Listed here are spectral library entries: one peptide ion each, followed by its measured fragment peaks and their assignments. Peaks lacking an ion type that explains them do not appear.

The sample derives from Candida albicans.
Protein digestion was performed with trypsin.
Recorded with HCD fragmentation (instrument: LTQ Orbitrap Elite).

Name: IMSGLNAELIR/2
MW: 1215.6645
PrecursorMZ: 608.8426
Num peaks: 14
104.054 150 imm(M)
175.120 363 y1
217.138 785 a2
245.133 165 b2
258.146 64 int SGL
288.205 199 y2
401.290 94 y3
530.335 114 y4
601.372 228 y5
715.414 293 y6
828.494 65 y7
885.522 182 y8
972.553 999 y9
1103.595 200 y10
Match probability: 99%

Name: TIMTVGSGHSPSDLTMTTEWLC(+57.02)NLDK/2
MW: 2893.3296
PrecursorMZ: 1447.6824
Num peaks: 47
104.054 128 imm(M)
110.072 224 imm(H)
129.103 203 y1-H2O
147.114 260 y1
159.093 353 imm(W)
187.145 588 a2
215.141 593 b2
225.101 131 int HS
233.097 138 int MT
262.142 381 y2
274.123 163 int LC(+57.02)
275.082 249 int C(+57.02)N
316.134 116 int EW
346.182 198 b3
375.224 281 y3
388.168 162 int LC(+57.02)N
429.219 438 b4-H2O
447.233 261 b4
489.271 545 y4
503.193 192 int C(+57.02)NLD
528.288 117 b5-H2O
632.278 191 y5-NH3
649.302 929 y5
762.384 636 y6
856.440 392 a9
866.422 142 b9-H2O
884.434 584 b9
943.467 223 a10
948.471 657 y7
953.443 188 b10-H2O
971.468 999 b10
1074.501 135 y18^2+
1077.497 206 y8
1175.018 148 y21^2+
1178.553 168 y9
1270.583 488 b13
1279.593 227 y10
1383.654 178 b14
1410.642 237 y11
1438.691 304 p-H2O^2+
1484.718 180 b15
1511.683 139 y12
1615.735 147 b16
1624.770 213 y13
1923.894 579 y16
2010.926 334 y17
2132.949 122 b20
Match probability: 99%

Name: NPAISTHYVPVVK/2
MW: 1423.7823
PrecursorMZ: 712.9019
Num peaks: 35
110.072 186 imm(H)
129.103 589 y1-H2O
130.087 300 y1-NH3
136.076 216 imm(Y)
147.114 661 y1
169.098 129 int PA
169.134 160 int VP-CO
184.109 136 a2
195.077 238 b2-NH3
197.129 304 int VP
212.104 999 b2
228.172 66 y2-H2O
246.182 480 y2
255.146 243 a3
265.131 142 b3-H2O
266.114 356 b3-NH3
283.141 628 b3
296.198 149 int VPV
326.146 79 int STH
396.226 125 b4
442.305 816 y4
442.719 63 b8^2+
489.210 164 int STHY
492.255 77 b9^2+
541.374 122 y5
655.880 113 y12^2+
721.365 74 b7
841.497 102 y7
884.429 163 b8
942.546 67 y8
966.481 71 b9-NH3
983.498 230 b9
1029.579 274 y9
1142.662 153 y10
1179.623 78 b11
Match probability: 99%

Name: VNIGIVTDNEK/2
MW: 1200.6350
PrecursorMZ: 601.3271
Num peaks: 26
129.103 266 y1-H2O
130.087 86 y1-NH3
143.119 52 int IG-CO
147.114 153 y1
171.114 76 int IG
186.125 133 a2
197.093 210 b2-NH3
200.140 168 int NI-CO
201.125 59 int VT
214.120 999 b2
228.136 94 int NI
244.094 44 int NE
258.147 44 y2-H2O
270.182 52 int GIV
285.157 69 int NIG
327.205 44 b3
367.200 82 b4-NH3
373.174 56 y3-NH3
384.226 59 b4
390.201 155 y3
505.227 124 y4
606.276 302 y5
705.345 381 y6
818.430 105 y7
875.451 493 y8
988.538 152 y9
Match probability: 99%

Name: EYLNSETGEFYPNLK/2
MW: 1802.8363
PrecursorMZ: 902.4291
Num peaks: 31
102.056 94 a1
120.082 221 imm(F)
129.103 120 y1-H2O
130.087 71 y1-NH3
136.076 392 imm(Y)
147.114 150 y1
200.140 44 int LN-CO
202.084 108 int NS
212.104 196 int PN
228.136 165 int LN
260.198 95 y2
265.120 709 a2
275.104 134 b2-H2O
277.120 88 int EF
293.115 496 b2
315.168 48 int LNS
325.189 156 int PNL
331.129 39 int NSE
357.215 42 y3-NH3
374.242 81 y3
388.191 76 b3-H2O
454.269 93 y4-NH3
471.296 999 y4
589.263 41 b5-H2O
634.363 172 y5
781.434 101 y6
967.493 165 y8
1068.540 190 y9
1197.585 81 y10
1284.619 134 y11
1398.662 119 y12
Match probability: 99%